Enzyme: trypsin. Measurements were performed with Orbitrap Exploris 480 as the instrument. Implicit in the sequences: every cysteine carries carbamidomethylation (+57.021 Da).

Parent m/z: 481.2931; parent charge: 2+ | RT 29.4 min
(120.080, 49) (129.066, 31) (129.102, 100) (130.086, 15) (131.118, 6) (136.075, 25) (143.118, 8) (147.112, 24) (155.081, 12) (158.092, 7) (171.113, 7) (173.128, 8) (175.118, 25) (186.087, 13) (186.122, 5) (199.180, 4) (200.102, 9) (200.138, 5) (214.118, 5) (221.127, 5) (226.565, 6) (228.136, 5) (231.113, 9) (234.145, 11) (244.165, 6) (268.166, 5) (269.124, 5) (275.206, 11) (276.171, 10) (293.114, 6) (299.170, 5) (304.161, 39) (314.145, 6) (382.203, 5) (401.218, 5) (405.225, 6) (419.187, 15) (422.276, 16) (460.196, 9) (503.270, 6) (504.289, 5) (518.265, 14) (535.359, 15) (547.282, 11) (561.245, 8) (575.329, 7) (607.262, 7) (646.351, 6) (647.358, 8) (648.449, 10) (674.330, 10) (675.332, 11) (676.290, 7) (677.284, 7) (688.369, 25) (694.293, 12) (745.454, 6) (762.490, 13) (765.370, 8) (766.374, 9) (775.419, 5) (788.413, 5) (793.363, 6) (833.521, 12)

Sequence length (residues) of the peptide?
Number of residues: 9.

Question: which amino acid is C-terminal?
K, that is, lysine.

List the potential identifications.
GAANIIFKK (confidence 99%)

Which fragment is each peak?
120.080,imm F
129.066,b2
129.102,y1-H2O
130.086,y1-NH3
147.112,y1
200.102,b3
275.206,y2
299.170,internal-ANI
314.145,b4
422.276,y3
535.359,y4
648.449,y5
745.454,y6-NH3
762.490,y6
833.521,y7

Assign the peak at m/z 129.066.
The annotation at m/z 129.066 is b2, which stands for the first 2 residues (GA), charge 1+.